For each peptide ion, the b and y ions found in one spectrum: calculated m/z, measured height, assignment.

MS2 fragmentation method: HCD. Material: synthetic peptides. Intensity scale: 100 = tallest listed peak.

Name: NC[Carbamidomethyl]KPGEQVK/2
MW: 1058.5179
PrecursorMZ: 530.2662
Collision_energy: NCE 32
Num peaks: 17
147.113 10 y1
246.181 4 y2
275.081 29 b2
329.182 2 y6++
374.240 3 y3
393.229 6 y7++
403.176 2 b3
407.679 2 b7++
473.245 15 y8++
503.282 1 y4
560.304 5 y5
657.357 100 y6
686.293 1 b6
785.452 21 y7
814.351 3 b7
913.420 2 b8
945.482 2 y8

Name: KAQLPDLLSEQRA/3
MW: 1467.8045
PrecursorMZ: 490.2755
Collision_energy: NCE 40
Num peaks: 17
200.139 3 b2
246.156 5 y2
269.671 1 b5++
295.648 1 y5++
328.198 8 b3
374.215 45 y3
440.269 1 b8++
441.282 28 b4
503.257 19 y4
590.289 100 y5
635.344 3 y11++
653.362 44 b6
703.373 17 y6
766.446 18 b7
816.457 2 y7
879.530 1 b8
931.484 2 y8

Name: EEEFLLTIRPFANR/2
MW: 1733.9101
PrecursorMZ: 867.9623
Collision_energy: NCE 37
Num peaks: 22
175.119 77 y1
259.092 67 b2
289.162 9 y2
360.199 6 y3
388.135 92 b3
437.256 12 y7++
487.780 10 y8++
535.203 29 b4
600.864 11 y10++
604.320 100 y5
648.288 14 b5
674.398 52 y11++
738.920 43 y12++
760.421 5 y6
761.372 5 b6
803.441 27 y13++
873.505 5 y7
974.553 9 y8
1087.637 8 y9
1131.604 14 b9
1446.763 4 b12
1560.806 15 b13

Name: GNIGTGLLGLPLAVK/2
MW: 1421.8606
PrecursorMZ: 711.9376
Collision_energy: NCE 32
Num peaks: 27
147.113 14 y1
172.072 70 b2
246.181 14 y2
285.156 14 b3
317.218 16 y3
342.177 8 b4
405.776 1 y8++
430.302 3 y4
443.225 6 b5
462.318 1 y9++
500.246 3 b6
527.355 100 y5
613.330 4 b7
626.405 1 y13++
640.439 12 y6
697.461 77 y7
726.414 3 b8
783.436 1 b9
810.545 51 y8
896.520 1 b10
923.629 11 y9
980.650 34 y10
1081.698 15 y11
1138.719 35 y12
1177.694 1 b13
1251.803 2 y13
1276.762 1 b14

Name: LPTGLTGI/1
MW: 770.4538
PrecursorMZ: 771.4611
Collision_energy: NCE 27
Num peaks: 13
132.102 1 y1
189.123 2 y2
211.144 20 b2
290.171 20 y3
312.192 20 b3
369.213 93 b4
403.255 4 y4
460.277 7 y5
482.297 100 b5
561.324 11 y6
583.345 72 b6
640.366 42 b7
658.377 89 y7

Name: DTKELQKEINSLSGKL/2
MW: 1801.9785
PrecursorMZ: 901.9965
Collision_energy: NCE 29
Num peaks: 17
132.102 7 y1
260.197 66 y2
317.218 59 y3
345.177 28 b3
404.250 100 y4
474.219 71 b4
517.334 12 y5
587.304 53 b5
604.366 24 y6
715.362 44 b6
718.409 28 y7
831.493 19 y8
836.449 35 b15++
844.483 30 y15++
960.536 30 y9
1085.584 17 b9
1088.631 28 y10

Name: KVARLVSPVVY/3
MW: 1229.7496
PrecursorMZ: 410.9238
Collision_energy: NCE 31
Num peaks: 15
182.081 100 y1
228.171 1 b2
281.150 12 y2
284.700 1 b5++
334.234 3 b6++
377.750 30 b7++
426.277 76 b8++
455.309 2 b4
475.811 33 b9++
525.345 3 b10++
568.393 1 b5
667.461 6 b6
754.493 12 b7
851.546 1 b8
950.615 21 b9

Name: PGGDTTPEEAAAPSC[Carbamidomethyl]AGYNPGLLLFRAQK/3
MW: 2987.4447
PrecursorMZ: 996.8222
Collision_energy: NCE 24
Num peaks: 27
147.113 9 y1
155.081 10 b2
212.103 14 b3
327.130 84 b4
428.178 20 b5
502.310 11 y4
529.225 90 b6
571.856 66 y10++
628.877 28 y11++
649.378 14 y5
755.321 10 b8
762.462 20 y6
875.546 18 y7
884.363 21 b9
946.496 90 y17++
955.400 17 b10
982.015 42 y18++
1017.533 19 y19++
1026.438 32 b11
1053.052 16 y20++
1097.475 93 b12
1117.573 12 y21++
1142.704 63 y10
1230.621 100 y23++
1256.747 30 y11
1281.145 19 y24++
1331.668 11 y25++

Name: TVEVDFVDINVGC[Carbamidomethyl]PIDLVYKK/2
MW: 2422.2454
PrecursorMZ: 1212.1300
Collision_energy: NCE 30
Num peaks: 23
147.113 8 y1
201.123 68 b2
275.208 17 y2
330.166 100 b3
429.234 32 b4
438.271 54 y3
537.340 30 y4
544.261 49 b5
650.424 50 y5
691.330 46 b6
765.451 22 y6
790.398 23 b7
905.425 34 b8
975.587 60 y8
1018.509 8 b9
1047.551 9 y18++
1112.072 8 y19++
1135.618 23 y9
1192.639 96 y10
1291.708 32 y11
1405.751 54 y12
1633.862 47 y14
1732.930 8 y15

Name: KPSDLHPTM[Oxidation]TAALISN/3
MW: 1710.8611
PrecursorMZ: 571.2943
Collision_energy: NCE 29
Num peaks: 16
133.061 45 y1
220.093 56 y2
226.155 1 b2
333.177 3 y3
446.261 1 y4
512.250 2 b9++
541.298 4 b5
562.774 9 b10++
598.292 23 b11++
633.811 100 b12++
678.357 8 b6
690.353 65 b13++
746.895 17 b14++
790.411 6 b15++
1266.615 1 b12
1379.699 2 b13